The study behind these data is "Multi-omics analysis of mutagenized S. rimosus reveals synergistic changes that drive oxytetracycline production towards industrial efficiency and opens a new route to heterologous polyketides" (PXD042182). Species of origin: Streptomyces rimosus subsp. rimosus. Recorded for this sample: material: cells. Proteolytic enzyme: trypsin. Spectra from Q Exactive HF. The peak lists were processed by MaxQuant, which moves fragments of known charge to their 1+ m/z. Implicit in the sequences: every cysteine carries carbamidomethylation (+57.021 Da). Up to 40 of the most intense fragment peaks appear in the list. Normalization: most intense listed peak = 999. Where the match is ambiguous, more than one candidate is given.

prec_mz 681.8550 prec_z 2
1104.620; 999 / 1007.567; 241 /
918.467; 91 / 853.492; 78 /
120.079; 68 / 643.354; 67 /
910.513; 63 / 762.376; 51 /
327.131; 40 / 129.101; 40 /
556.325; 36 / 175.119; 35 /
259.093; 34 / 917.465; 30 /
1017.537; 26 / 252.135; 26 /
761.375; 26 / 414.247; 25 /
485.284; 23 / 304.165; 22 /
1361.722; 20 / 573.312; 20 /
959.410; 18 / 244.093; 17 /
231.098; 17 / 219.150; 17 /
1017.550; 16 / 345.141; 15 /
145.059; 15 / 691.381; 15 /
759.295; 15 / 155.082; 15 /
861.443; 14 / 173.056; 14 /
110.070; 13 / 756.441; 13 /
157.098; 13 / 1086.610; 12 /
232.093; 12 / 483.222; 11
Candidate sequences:
#1 EEPPGPLSAAPAAR (confidence 0.99)
Formula: C59H95N17O20; Calculated mass: 1361.6939 Da; Mass error: +1.1 ppm; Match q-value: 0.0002; Protein: Bifunctional phosphoglucose/phosphomannose isomerase (SRIMR7_25100, A0ABY3ZAF5); Protein's organism: Streptomyces rimosus; Residues whose order the peaks leave open: P11-A13
Matched peaks:
- y(1), 175.119
- y(4), 414.247
- y(5), 485.284
- y(6), 556.325
- y(7), 643.354
- y(8), 756.441
- y(9), 853.492
- y(10), 910.513
- y(11), 1007.567
- y(12), 1104.620
- b(2), 259.093
- y(12)-H2O, 1086.610
- a(2), 231.098
- int PG, 155.082
- int PPG, 252.135